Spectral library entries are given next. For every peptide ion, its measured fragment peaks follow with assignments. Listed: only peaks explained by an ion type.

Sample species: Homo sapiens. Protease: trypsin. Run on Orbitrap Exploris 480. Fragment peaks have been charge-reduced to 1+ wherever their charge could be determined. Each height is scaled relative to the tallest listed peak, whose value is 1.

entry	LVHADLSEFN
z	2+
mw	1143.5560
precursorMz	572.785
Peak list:
110.071	0.23 <Imm-H>
120.081	1.00 <Imm-F>
133.061	0.86 <y1>
263.103	0.09 <y2-NH3>
280.129	0.24 <y2>
536.289	0.07 <b5>
649.365	0.28 <b6>
736.401	0.20 <b7>
847.428	0.41 <b8-H2O>
865.439	0.54 <b8>
994.506	0.08 <b9-H2O>
1012.522	0.17 <b9>
Conf.: secure, 99%

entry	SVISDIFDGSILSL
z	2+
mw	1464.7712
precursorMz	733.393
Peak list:
120.081	0.45 <Imm-F>
132.102	0.29 <y1>
159.113	0.41 <a2>
187.108	0.43 <b2>
201.123	0.50 <y2-H2O>
219.134	1.00 <y2>
298.141	0.09 <int ISD-H2O>
300.192	0.19 <b3>
316.151	0.15 <int ISD>
332.216	0.10 <y3>
371.230	0.11 <int GSIL>
484.242	0.16 <b5-H2O>
502.241	0.25 <b5>
597.332	0.11 <b6-H2O>
615.340	0.16 <b6>
1003.475	0.21 <b10-H2O>
1021.496	0.13 <b10>
1116.558	0.10 <b11-H2O>
Conf.: secure, 99%

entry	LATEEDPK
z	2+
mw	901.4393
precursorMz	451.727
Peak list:
129.102	1.00 <y1-H2O>
130.086	0.39 <y1-NH3>
147.113	0.64 <y1>
157.133	0.36 <a2>
185.128	0.22 <b2>
226.156	0.08 <y2-H2O>
244.165	0.80 <y2>
718.325	0.67 <y6>
789.357	0.38 <y7>
Conf.: secure, 98%

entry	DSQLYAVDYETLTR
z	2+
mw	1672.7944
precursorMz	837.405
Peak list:
136.076	0.08 <Imm-Y>
175.119	0.05 <y1>
216.098	0.11 <int SQ>
242.150	0.18 <int QL>
276.167	0.04 <y2>
313.114	0.14 <b3-H2O>
329.184	0.04 <int SQL>
331.124	0.26 <b3>
416.213	0.04 <a4>
426.199	0.03 <b4-H2O>
444.209	0.27 <b4>
490.305	0.04 <y4>
607.270	0.04 <b5>
619.341	0.06 <y5>
678.312	0.11 <b6>
727.372	0.04 <y12-H2O²⁺>
782.407	0.20 <y6>
897.432	0.46 <y7>
996.497	0.46 <y8>
1067.537	0.80 <y9>
1230.600	0.82 <y10>
1343.673	0.14 <y11>
1673.809	1.00 <precursor>
Conf.: secure, 99%